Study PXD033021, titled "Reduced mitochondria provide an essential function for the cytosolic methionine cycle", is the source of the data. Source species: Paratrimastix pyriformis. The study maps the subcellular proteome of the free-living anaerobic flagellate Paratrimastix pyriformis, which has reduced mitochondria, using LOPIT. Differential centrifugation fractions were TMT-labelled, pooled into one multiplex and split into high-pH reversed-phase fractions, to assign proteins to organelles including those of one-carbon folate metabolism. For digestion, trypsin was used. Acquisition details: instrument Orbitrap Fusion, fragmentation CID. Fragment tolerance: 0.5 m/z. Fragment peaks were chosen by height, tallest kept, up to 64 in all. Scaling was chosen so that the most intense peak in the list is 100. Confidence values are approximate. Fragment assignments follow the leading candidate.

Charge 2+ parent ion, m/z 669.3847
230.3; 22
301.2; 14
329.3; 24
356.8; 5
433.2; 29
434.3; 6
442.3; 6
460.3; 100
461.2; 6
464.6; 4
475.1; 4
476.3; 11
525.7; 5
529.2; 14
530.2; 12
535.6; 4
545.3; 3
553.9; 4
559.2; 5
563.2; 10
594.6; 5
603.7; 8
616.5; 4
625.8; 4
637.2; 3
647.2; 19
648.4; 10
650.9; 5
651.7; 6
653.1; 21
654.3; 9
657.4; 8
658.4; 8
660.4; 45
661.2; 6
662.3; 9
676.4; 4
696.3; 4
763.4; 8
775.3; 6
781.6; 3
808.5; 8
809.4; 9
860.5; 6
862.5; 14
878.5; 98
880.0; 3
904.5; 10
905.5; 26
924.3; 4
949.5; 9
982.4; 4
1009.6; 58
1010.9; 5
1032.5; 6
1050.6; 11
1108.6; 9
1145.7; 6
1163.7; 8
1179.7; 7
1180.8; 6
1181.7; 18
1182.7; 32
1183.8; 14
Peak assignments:
y4	460.3
y6	662.3
y8	862.5
y9	1009.6
b1	329.3
b2	476.3
b3	563.2
b4	676.4
b5	763.4
b6	878.5
b7	949.5
b8	1050.6
b9	1163.7
y4-18	442.3
b3-18	545.3
b4-18	658.4
b6-18	860.5
b8-18	1032.5
b9-18	1145.7
a1	301.2
prec-18^2+	660.4
y4 isotope	461.2
Proposed peptide: [TMT6plex]-VFSLSDATLR (99%)
PTMs: a TMT 6/10/11-plex tag on the N-terminus | Elemental formula: C57[13C]4H101N14[15N]O18 | Bonds covered: 9 of 9 | Protein: Uncharacterized protein (PAPYR_871, A0ABQ8UUQ2) | Protein positions: 464-473 | Observed mass: 1336.755 Da | Order not fixed by the main ion series: none